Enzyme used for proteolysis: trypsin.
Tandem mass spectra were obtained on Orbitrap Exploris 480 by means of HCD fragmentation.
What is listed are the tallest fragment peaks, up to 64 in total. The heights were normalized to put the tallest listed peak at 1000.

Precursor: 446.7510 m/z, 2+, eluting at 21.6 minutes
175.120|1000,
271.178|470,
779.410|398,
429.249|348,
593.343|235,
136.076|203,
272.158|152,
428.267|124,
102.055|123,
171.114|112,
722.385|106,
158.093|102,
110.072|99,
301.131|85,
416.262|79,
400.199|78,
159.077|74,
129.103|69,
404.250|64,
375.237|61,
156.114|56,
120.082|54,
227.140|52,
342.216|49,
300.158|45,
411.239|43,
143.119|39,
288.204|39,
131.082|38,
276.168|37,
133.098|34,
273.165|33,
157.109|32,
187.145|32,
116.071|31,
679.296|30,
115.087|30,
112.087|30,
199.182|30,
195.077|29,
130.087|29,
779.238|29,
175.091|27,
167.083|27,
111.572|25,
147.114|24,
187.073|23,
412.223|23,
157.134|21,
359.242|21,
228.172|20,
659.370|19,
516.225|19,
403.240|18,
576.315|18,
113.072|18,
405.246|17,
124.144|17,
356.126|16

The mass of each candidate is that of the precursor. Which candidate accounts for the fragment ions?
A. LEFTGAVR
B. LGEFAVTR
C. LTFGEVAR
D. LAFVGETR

B, LGEFAVTR. Ion types: b and y; matched: 2 for A, 8 for B, 2 for C and 3 for D.

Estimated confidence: high, 99%
Fragment annotation: y1 (175.120) | y2 (276.168) | y3 (375.237) | y5 (593.343) | y6 (722.385) | y7 (779.410) | b2 (171.114) | b3 (300.158) | y1-H2O (157.109) | y1-NH3 (158.093) | y4-H2O (428.267) | y4-NH3 (429.249) | y5-NH3 (576.315) | a2 (143.119) | internal-GE-CO (159.077) | internal-GE (187.073) | Imm-E (102.055) | Imm-R-NH3 (112.087) | Imm-F (120.082)